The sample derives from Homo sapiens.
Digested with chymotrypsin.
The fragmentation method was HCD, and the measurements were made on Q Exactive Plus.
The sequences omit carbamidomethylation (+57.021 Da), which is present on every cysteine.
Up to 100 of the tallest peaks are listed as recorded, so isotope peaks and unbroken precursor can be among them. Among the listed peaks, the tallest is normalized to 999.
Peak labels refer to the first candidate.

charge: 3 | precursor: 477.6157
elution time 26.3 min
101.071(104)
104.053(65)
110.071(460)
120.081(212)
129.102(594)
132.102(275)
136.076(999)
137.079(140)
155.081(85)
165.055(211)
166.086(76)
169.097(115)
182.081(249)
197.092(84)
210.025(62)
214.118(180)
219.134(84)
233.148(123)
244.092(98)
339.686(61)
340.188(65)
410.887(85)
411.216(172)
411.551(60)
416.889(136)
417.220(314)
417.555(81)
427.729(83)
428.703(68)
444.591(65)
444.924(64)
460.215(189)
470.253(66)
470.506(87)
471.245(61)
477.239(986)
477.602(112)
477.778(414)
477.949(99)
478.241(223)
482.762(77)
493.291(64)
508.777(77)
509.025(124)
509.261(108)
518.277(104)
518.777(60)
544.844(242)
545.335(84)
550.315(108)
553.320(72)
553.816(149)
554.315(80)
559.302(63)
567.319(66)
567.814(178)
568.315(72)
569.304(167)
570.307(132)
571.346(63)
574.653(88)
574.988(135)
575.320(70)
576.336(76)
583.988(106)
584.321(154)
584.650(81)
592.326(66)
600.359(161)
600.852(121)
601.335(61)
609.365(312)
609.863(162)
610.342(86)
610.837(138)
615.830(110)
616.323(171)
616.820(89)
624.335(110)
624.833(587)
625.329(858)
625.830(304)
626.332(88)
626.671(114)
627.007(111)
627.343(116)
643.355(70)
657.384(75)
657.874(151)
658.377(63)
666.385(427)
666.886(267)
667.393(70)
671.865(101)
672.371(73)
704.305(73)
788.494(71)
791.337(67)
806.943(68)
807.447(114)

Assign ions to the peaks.
y1 132.102; y2 233.148; y7 788.494; y10(2+) 544.844; y11(2+) 609.365; y12(2+) 666.385; y12(3+) 444.591; b2 214.118; y11-H2O(2+) 600.359; y11-NH3(2+) 600.852; y12-H2O(2+) 657.384; y12-NH3(2+) 657.874; b2-NH3 197.092; b6-H2O 625.329; y12(3+) isotope 444.924; y11(2+) isotope 609.863; b6-H2O isotope 626.332; y12-NH3(2+) isotope 658.377; y12(2+) isotope 666.886; y12(2+) 2nd isotope 667.393

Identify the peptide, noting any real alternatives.
1) VNEATKARISKTL, probability 0.99